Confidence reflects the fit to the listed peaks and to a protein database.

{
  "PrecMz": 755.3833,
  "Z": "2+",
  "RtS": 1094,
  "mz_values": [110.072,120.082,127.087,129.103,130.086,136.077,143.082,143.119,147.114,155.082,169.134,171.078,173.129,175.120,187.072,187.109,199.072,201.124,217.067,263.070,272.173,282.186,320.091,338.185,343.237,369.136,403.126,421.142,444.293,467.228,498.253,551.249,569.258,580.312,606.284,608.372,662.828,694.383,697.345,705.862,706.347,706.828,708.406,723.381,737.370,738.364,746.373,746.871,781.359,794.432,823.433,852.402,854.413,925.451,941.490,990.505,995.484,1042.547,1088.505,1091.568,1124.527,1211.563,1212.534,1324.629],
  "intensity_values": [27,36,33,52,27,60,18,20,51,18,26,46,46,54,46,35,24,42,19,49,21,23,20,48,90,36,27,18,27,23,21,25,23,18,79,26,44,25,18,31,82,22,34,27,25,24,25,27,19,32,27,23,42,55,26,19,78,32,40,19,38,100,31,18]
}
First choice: (-17.03)-QAGEVTFADAHRPK (almost certain)
PTMs: cyclisation to pyroglutamate on the N-terminus
Molecular formula: C66H100N20O21
Precursor mass error: +9.8 ppm
From protein: Serine/arginine-rich splicing factor 5 (SRSF5, Q13243)
Taxon: Homo sapiens
Residues whose order the peaks leave open: Q1-E4, A10-P13
Marked peaks:
110.07	Imm-H
120.08	Imm-F
129.10	y1-H2O
130.09	y1-NH3
147.11	y1
155.08	a2
369.14	b4
551.25	b6-H2O
569.26	b6
608.37	y5
723.38	y6
746.37	parent-H2O 2+
746.87	parent-NH3 2+
794.43	y7
941.49	y8
1042.55	y9
Probable second peptide in the scan: M(+15.99)DGTYAC(+57.02)SYTPVK [z=2] - b2 263.07, b3 320.09, y3 343.24, b4 421.14, y6 694.38, y7 854.41, y8 925.45, y9 1088.51

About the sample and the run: This sample is of Homo sapiens origin. Sample conditions: material: kidney biopsy, formalin-fixed paraffin-embedded; clinical group: focal segmental glomerulosclerosis (children). Enzymatic digestion was performed using trypsin. Fragmentation was carried out by HCD, with Q Exactive HF as the instrument.